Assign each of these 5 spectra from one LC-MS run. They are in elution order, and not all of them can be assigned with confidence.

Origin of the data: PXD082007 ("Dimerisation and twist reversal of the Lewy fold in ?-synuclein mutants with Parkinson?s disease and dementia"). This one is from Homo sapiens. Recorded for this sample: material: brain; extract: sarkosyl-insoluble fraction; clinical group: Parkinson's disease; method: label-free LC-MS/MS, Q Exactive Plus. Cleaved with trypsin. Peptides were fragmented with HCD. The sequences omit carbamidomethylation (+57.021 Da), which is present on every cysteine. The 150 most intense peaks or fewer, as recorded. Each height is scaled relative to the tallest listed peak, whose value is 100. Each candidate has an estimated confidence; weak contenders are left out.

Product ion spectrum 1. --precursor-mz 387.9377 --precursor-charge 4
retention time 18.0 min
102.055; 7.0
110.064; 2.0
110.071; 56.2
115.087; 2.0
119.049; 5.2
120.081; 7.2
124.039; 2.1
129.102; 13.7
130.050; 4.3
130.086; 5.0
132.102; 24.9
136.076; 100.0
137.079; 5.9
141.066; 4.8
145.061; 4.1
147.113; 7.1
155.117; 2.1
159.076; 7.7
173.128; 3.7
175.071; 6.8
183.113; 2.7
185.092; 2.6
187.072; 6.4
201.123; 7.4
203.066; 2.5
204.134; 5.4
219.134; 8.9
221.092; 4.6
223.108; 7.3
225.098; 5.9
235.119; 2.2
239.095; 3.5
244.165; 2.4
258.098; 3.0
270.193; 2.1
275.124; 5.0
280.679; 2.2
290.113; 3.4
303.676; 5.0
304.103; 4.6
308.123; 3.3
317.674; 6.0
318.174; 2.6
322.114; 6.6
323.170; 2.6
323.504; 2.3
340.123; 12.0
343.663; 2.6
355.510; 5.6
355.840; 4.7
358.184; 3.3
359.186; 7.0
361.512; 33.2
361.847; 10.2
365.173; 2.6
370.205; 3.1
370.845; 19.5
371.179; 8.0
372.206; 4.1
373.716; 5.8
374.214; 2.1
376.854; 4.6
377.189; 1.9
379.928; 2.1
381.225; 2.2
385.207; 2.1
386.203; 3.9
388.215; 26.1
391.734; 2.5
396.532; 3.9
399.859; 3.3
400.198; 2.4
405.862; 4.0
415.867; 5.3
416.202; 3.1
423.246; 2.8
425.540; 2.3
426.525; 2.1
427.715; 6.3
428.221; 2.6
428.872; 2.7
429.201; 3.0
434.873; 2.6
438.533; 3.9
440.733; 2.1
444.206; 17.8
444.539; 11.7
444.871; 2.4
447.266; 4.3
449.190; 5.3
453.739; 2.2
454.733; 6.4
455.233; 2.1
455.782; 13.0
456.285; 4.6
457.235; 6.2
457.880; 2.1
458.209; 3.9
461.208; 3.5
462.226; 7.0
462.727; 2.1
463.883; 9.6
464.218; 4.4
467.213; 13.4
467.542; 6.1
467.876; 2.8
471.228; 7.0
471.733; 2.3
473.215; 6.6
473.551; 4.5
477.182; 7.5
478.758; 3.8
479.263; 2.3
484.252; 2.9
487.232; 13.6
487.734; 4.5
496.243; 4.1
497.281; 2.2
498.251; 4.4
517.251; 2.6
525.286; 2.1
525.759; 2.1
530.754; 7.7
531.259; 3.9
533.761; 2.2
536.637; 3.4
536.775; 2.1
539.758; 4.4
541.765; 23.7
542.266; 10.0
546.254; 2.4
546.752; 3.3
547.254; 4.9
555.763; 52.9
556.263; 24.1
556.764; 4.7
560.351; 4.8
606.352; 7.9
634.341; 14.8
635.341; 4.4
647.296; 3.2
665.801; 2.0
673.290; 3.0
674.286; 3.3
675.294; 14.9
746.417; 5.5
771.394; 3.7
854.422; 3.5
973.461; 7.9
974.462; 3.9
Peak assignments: 132.102 [y1 +L], 219.134 [y2 +S], 536.775 [y10²⁺], 203.066 [b2 +DS], 340.123 [b3 +H], 477.182 [b4 +H], 239.095 [b4²⁺], 973.461 [b9], 487.232 [b9²⁺], 555.763 [b10²⁺ +H], 370.845 [b10³⁺], 665.801 [b12²⁺ +YG], 444.206 [b12³⁺], 473.215 [b13³⁺ +S], 201.123 [y2-H2O], 322.114 [b3-H2O], 546.752 [b10-H2O²⁺], 547.254 [b10-NH3²⁺], 175.071 [a2], 449.190 [a4], 145.061 [internal-GS], 221.092 [internal-YG], 225.098 [internal-SH], 235.119 [internal-HP], 275.124 [internal-HH], 290.113 [internal-YGS-H2O], 308.123 [internal-YGS], 497.281 [internal-PARTA], 634.341 [internal-PARTAH], 110.071 [imm H], 136.076 [imm Y], 137.079 [imm Y iso1], 371.179 [b10³⁺ iso1], 444.539 [b12³⁺ iso1], 444.871 [b12³⁺ iso2], 473.551 [b13³⁺ iso1], 487.734 [b9²⁺ iso1], 556.263 [b10²⁺ iso1], 556.764 [b10²⁺ iso2], 635.341 [internal-PARTAH iso1], 974.462 [b9 iso1]
Peptide call: DSHHPARTAHYGSL (99%)
From protein: Myelin basic protein (MBP, P02686)
Taxon: Homo sapiens
Measured neutral mass: 1547.722 Da

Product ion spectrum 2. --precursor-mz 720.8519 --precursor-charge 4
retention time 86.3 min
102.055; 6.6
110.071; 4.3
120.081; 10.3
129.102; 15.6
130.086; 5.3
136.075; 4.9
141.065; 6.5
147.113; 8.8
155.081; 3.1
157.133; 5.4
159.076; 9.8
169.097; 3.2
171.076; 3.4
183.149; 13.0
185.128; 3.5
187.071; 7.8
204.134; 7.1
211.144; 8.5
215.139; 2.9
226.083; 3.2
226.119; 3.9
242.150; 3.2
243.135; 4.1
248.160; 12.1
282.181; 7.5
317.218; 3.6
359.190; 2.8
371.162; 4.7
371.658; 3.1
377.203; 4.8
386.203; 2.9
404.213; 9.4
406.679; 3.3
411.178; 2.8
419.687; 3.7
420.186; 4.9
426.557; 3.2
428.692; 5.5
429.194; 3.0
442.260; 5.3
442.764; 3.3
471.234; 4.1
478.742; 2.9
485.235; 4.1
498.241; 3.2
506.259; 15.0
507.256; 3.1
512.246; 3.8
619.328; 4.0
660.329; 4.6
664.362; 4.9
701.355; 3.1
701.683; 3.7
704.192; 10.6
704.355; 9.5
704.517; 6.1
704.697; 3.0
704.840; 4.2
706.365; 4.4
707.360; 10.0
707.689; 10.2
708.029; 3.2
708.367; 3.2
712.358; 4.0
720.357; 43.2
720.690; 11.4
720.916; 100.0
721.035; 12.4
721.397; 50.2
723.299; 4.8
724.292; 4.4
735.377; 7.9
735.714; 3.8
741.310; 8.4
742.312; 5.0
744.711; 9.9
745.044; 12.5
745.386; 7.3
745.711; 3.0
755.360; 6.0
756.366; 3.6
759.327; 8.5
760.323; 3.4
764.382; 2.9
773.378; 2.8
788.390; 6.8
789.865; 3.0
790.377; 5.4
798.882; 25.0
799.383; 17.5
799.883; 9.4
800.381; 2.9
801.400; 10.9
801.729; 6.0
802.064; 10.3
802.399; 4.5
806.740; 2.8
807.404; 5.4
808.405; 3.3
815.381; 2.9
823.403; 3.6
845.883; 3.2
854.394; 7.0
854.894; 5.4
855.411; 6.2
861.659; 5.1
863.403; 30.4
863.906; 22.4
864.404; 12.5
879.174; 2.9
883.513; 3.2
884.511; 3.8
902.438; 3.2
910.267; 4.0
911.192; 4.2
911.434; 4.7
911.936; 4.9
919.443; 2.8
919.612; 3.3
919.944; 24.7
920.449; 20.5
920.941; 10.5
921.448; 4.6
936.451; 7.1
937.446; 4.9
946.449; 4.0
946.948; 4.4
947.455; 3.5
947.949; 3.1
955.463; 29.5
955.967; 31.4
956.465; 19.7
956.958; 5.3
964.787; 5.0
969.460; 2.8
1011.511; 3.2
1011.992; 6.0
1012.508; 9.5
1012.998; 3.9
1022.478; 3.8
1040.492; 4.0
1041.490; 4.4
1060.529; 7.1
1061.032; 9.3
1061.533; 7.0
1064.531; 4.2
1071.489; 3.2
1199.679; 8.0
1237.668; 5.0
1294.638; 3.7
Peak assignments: 147.113 [y1 +K], 248.160 [y2 +T], 377.203 [y3 +E], 619.328 [y5 +LE], 706.365 [y6 +S], 807.404 [y7 +T], 404.213 [y7²⁺], 936.451 [y8 +E], 1064.531 [y9 +K], 1294.638 [y11 +TE], 704.840 [y12²⁺ +N], 755.360 [y13²⁺ +T], 798.882 [y14²⁺ +S], 863.403 [y15²⁺ +E], 919.944 [y16²⁺ +L], 955.463 [y17²⁺ +A], 1011.992 [y18²⁺ +L], 1060.529 [y19²⁺ +P], 707.360 [y19³⁺], 759.327 [b7], 428.692 [b8²⁺ +P], 969.460 [b9 +L], 485.235 [b9²⁺], 1040.492 [b10 +A], 911.434 [b25³⁺], 129.102 [y1-H2O], 130.086 [y1-NH3], 359.190 [y3-H2O], 790.377 [y7-NH3], 789.865 [y14-H2O²⁺], 854.394 [y15-H2O²⁺], 946.449 [y17-H2O²⁺], 226.083 [b2-H2O], 741.310 [b7-H2O], 371.162 [b7-H2O²⁺], 371.658 [b7-NH3²⁺], 419.687 [b8-H2O²⁺], 420.186 [b8-NH3²⁺], 1022.478 [b10-H2O], 512.246 [b10-NH3²⁺], 102.055 [a1], 1012.508 [a10], 157.133 [internal-LA-CO], 183.149 [internal-PL-CO], 185.128 [internal-LA], 211.144 [internal-PL], 215.139 [internal-LE-CO], 243.135 [internal-LE], 282.181 [internal-PLA], 429.194 [b8²⁺ iso1], 707.689 [y19³⁺ iso1], 708.029 [y19³⁺ iso2], 708.367 [y19³⁺ iso3], 742.312 [b7-H2O iso1], 799.383 [y14²⁺ iso1], 799.883 [y14²⁺ iso2], 800.381 [y14²⁺ iso3], 808.405 [y7 iso1], 854.894 [y15-H2O²⁺ iso1], 863.906 [y15²⁺ iso1], 864.404 [y15²⁺ iso2], 920.449 [y16²⁺ iso1], 937.446 [y8 iso1], 946.948 [y17-H2O²⁺ iso1], 947.455 [y17-H2O²⁺ iso2], 947.949 [y17-H2O²⁺ iso3], 955.967 [y17²⁺ iso1], 956.465 [y17²⁺ iso2], 956.958 [y17²⁺ iso3], 1041.490 [b10 iso1], 1061.032 [y19²⁺ iso1], 1061.533 [y19²⁺ iso2]
Peptide call: ENKGNDTPLALESTNTEKETSLEETK selected as M+2 (99%)
From protein: E3 ubiquitin-protein ligase HUWE1 (HUWE1, Q7Z6Z7)
Taxon: Homo sapiens
Measured neutral mass: 2879.378 Da (M+2 peak)

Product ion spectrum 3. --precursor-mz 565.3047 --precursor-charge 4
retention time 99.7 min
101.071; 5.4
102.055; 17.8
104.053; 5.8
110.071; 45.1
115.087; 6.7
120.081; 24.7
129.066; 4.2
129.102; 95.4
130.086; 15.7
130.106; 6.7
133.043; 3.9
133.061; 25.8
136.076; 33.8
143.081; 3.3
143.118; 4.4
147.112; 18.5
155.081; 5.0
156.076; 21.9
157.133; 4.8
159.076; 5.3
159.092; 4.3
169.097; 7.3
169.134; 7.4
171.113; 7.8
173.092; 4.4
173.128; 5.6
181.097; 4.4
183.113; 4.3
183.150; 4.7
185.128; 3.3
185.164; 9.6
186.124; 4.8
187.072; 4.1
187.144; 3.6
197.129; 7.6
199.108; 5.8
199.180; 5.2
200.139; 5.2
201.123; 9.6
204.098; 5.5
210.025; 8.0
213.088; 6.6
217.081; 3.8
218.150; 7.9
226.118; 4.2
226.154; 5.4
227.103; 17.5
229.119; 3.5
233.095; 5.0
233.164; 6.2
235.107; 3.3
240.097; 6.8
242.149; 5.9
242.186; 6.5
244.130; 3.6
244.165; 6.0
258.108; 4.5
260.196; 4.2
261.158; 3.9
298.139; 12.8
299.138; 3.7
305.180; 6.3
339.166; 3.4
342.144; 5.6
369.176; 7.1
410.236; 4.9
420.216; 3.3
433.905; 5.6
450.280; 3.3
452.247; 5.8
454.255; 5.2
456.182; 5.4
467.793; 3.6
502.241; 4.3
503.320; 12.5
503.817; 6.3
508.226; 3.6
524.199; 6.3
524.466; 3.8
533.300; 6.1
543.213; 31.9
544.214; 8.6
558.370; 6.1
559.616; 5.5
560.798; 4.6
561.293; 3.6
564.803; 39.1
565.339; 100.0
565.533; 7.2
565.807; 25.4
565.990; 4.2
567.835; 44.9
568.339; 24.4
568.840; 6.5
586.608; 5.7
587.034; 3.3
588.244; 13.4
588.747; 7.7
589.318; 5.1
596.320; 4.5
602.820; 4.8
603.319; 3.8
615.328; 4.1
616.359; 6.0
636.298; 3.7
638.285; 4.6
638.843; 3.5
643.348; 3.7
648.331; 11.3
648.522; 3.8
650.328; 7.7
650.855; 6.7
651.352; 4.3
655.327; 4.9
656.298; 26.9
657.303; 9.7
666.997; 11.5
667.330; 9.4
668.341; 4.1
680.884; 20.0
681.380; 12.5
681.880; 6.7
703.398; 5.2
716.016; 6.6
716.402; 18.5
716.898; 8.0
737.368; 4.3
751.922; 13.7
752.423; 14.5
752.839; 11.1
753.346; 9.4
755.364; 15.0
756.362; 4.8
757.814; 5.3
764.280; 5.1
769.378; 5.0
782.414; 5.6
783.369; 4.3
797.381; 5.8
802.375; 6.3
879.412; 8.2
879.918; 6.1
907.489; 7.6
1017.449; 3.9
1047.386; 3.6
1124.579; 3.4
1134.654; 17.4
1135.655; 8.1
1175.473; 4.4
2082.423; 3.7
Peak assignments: 156.076 [y1 +H], 342.144 [y3 +GE], 456.182 [y4 +N], 543.213 [y5 +S], 656.298 [y6 +I], 755.364 [y7 +V], 467.793 [b9²⁺], 503.320 [b10²⁺ +A], 1134.654 [b11 +E], 567.835 [b11²⁺], 616.359 [b12²⁺ +P], 680.884 [b13²⁺ +E], 454.255 [b13³⁺], 716.402 [b14²⁺ +A], 751.922 [b15²⁺ +A], 638.285 [y6-H2O], 737.368 [y7-H2O], 369.176 [y7-H2O²⁺], 560.798 [precursor-NH3⁴⁺], 226.118 [internal-ATA-H2O], 242.149 [internal-AAV], 244.130 [internal-ATA], 298.139 [internal-AEP], 102.055 [imm E], 110.071 [imm H], 544.214 [y5 iso1], 568.339 [b11²⁺ iso1], 568.840 [b11²⁺ iso2], 657.303 [y6 iso1], 681.380 [b13²⁺ iso1], 681.880 [b13²⁺ iso2], 716.898 [b14²⁺ iso1], 752.423 [b15²⁺ iso1], 756.362 [y7 iso1], 1135.655 [b11 iso1]
Peptide call: KVPRLPATAAEPEAAVISNGEH selected as M+1 (99%)
From protein: Hydroxymethylglutaryl-CoA synthase, cytoplasmic (HMGCS1, Q01581)
Taxon: Homo sapiens
Measured neutral mass: 2257.190 Da (M+1 peak)

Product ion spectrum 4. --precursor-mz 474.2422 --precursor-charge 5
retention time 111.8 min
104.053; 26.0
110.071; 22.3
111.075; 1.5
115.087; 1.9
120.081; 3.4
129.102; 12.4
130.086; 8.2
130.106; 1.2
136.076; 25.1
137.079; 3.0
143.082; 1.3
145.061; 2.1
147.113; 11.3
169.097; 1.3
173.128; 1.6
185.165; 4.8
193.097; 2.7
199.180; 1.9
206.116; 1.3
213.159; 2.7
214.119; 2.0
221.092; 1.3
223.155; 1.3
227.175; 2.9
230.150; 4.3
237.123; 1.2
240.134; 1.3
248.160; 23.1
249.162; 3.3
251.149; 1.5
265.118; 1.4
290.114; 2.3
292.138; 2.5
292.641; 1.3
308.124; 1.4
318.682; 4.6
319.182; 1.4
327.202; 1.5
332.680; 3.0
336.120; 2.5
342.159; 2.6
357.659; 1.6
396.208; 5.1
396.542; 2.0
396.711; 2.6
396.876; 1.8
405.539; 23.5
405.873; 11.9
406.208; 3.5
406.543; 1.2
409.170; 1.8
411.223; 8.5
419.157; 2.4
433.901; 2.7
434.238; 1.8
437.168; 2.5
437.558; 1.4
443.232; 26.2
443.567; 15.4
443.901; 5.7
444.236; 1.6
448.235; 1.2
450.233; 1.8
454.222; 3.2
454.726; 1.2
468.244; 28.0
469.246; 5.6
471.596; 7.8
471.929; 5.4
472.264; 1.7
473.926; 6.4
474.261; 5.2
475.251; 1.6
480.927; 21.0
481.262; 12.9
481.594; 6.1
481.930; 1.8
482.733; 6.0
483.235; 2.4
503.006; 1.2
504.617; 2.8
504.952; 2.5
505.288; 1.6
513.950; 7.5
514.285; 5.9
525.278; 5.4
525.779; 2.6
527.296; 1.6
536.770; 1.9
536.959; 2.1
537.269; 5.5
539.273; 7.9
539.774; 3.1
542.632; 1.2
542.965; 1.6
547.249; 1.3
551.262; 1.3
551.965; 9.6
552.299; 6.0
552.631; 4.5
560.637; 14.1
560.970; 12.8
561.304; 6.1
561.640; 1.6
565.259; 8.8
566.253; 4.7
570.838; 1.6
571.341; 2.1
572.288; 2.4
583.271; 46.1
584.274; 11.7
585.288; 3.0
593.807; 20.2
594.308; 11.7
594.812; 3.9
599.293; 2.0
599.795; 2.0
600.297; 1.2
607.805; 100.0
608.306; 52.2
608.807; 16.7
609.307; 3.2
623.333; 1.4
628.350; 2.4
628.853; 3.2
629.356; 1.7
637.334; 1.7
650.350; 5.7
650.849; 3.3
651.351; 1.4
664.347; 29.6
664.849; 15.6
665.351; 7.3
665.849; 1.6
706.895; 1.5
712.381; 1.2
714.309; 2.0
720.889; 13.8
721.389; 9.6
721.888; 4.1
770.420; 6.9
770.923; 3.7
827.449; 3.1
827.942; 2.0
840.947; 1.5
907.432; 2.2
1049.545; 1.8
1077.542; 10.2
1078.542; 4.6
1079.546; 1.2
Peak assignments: 147.113 [y1 +K], 248.160 [y2 +T], 411.223 [y3 +Y], 206.116 [y3²⁺], 468.244 [y4 +G], 583.271 [y5 +N[Deamidated]], 292.138 [y5²⁺], 714.309 [y6 +M], 357.659 [y6²⁺], 143.082 [b2 +AA], 527.296 [b5 +DRI], 664.347 [b6 +H], 332.680 [b6²⁺], 907.432 [b8 +QD], 454.222 [b8²⁺], 482.733 [b9²⁺ +G], 1077.542 [b10 +I], 539.273 [b10²⁺], 607.805 [b11²⁺ +H], 405.539 [b11³⁺], 443.232 [b12³⁺ +I], 720.889 [b13²⁺ +L], 480.927 [b13³⁺], 770.420 [b14²⁺ +V], 513.950 [b14³⁺], 827.449 [b15²⁺ +N], 551.965 [b15³⁺], 129.102 [y1-H2O], 130.086 [y1-NH3], 230.150 [y2-H2O], 450.233 [y4-H2O], 565.259 [y5-H2O], 599.293 [b11-NH3²⁺], 712.381 [b13-NH3²⁺], 115.087 [a2], 1049.545 [a10], 185.165 [internal-LV-CO], 193.097 [internal-GY-CO], 199.180 [internal-IL-CO], 213.159 [internal-LV], 214.119 [internal-VN], 221.092 [internal-GY], 223.155 [internal-IH-CO], 227.175 [internal-IL], 237.123 [internal-YT-CO], 251.149 [internal-IH], 265.118 [internal-YT], 327.202 [internal-LVN], 336.120 [internal-N[Deamidated]GY], 437.168 [internal-N[Deamidated]GYT], 104.053 [imm M], 110.071 [imm H], 136.076 [imm Y], 111.075 [imm H iso1], 130.106 [y1-H2O iso1], 137.079 [imm Y iso1], 249.162 [y2 iso1], 292.641 [y5²⁺ iso1], 405.873 [b11³⁺ iso1], 406.208 [b11³⁺ iso2], 406.543 [b11³⁺ iso3], 443.567 [b12³⁺ iso1], 443.901 [b12³⁺ iso2], 444.236 [b12³⁺ iso3], 454.726 [b8²⁺ iso1], 469.246 [y4 iso1], 481.262 [b13³⁺ iso1], 481.594 [b13³⁺ iso2], 481.930 [b13³⁺ iso3], 483.235 [b9²⁺ iso1], 514.285 [b14³⁺ iso1], 539.774 [b10²⁺ iso1], 552.299 [b15³⁺ iso1], 552.631 [b15³⁺ iso2], 584.274 [y5 iso1], 599.795 [b11-NH3²⁺ iso1], 600.297 [b11-NH3²⁺ iso2], 608.306 [b11²⁺ iso1], 608.807 [b11²⁺ iso2], 609.307 [b11²⁺ iso3], 665.351 [b6 iso1], 721.389 [b13²⁺ iso1], 721.888 [b13²⁺ iso2], 770.923 [b14²⁺ iso1], 1078.542 [b10 iso1], 1079.546 [b10 iso2]
Peptide call: AADRIHQDGIHILVNMN[Deamidated]GYTK (99%)
From protein: UDP-N-acetylglucosamine--peptide N-acetylglucosaminyltransferase 110 kDa subunit (OGT, O15294)
Taxon: Homo sapiens
Measured neutral mass: 2366.175 Da

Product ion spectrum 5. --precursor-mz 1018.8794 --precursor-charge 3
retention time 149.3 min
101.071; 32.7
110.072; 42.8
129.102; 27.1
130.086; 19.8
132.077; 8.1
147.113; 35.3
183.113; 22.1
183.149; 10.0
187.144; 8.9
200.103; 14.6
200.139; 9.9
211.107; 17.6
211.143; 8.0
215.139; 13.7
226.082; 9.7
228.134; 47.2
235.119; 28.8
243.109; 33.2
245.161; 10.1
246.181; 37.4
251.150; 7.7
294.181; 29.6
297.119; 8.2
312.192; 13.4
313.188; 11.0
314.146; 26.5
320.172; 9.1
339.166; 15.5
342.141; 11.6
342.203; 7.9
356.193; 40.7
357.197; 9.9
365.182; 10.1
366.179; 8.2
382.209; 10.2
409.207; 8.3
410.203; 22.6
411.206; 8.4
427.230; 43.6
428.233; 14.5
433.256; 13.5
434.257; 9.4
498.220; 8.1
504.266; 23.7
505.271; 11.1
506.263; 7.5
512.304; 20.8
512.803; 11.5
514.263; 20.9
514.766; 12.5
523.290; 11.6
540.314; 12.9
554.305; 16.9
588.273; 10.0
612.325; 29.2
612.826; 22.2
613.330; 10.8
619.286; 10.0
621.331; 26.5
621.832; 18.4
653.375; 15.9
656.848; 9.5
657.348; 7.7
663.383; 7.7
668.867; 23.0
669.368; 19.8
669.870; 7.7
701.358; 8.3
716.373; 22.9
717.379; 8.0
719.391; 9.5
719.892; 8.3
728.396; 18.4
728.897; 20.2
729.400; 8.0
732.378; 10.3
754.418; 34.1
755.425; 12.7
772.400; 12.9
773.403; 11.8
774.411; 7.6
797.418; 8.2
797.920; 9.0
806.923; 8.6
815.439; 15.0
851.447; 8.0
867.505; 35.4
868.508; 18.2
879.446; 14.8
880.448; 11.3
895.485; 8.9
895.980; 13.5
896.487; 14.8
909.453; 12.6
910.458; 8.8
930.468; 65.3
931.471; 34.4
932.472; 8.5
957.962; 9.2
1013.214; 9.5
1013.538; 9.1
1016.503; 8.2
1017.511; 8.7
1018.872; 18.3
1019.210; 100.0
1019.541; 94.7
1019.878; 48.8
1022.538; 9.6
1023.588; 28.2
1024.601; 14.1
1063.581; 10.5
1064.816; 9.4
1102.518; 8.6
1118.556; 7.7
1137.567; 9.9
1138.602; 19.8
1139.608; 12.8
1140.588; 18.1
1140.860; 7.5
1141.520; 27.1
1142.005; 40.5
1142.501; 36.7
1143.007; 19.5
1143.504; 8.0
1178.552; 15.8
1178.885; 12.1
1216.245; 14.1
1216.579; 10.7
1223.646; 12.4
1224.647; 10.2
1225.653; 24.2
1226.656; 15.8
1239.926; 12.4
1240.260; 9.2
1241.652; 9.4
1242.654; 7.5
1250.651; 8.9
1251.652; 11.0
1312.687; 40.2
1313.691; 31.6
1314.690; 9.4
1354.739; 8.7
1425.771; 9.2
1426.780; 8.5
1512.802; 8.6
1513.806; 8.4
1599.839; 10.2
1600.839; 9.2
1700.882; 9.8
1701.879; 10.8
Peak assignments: 147.113 [y1 +K], 554.305 [y5], 653.375 [y6 +V], 754.418 [y7 +T], 867.505 [y8 +L], 1023.588 [y10 +GV], 512.304 [y10²⁺], 1225.653 [y12 +SD], 1312.687 [y13 +S], 656.848 [y13²⁺], 1425.771 [y14 +L], 1512.802 [y15 +S], 1599.839 [y16 +S], 1700.882 [y17 +T], 320.172 [b2 +YR], 433.256 [b3 +I], 716.373 [b6 +PAD], 815.439 [b7 +V], 930.468 [b8 +D], 514.263 [b9²⁺ +P], 1241.652 [b11 +LT], 621.331 [b11²⁺], 1354.739 [b12 +I], 728.396 [b13²⁺ +T], 129.102 [y1-H2O], 130.086 [y1-NH3], 1223.646 [b11-H2O], 612.325 [b11-H2O²⁺], 668.867 [b12-H2O²⁺], 719.391 [b13-H2O²⁺], 1018.872 [precursor³⁺], 294.181 [internal-PLT-H2O], 312.192 [internal-PLT], 498.220 [internal-PADVD], 512.803 [y10²⁺ iso1], 514.766 [b9²⁺ iso1], 612.826 [b11-H2O²⁺ iso1], 613.330 [b11-H2O²⁺ iso2], 621.832 [b11²⁺ iso1], 657.348 [y13²⁺ iso1], 669.368 [b12-H2O²⁺ iso1], 669.870 [b12-H2O²⁺ iso2], 717.379 [b6 iso1], 719.892 [b13-H2O²⁺ iso1], 728.897 [b13²⁺ iso1], 729.400 [b13²⁺ iso2], 755.425 [y7 iso1], 868.508 [y8 iso1], 931.471 [b8 iso1], 932.472 [b8 iso2], 1024.601 [y10 iso1], 1224.647 [b11-H2O iso1], 1226.656 [y12 iso1], 1242.654 [b11 iso1], 1313.691 [y13 iso1], 1314.690 [y13 iso2], 1426.780 [y14 iso1], 1513.806 [y15 iso1], 1600.839 [y16 iso1], 1701.879 [y17 iso1]
Peptide call: YRIPADVDPLTITSSLSSDGVLTVN[Ammonia-loss]GPRK (70%)
Measured neutral mass: 3053.616 Da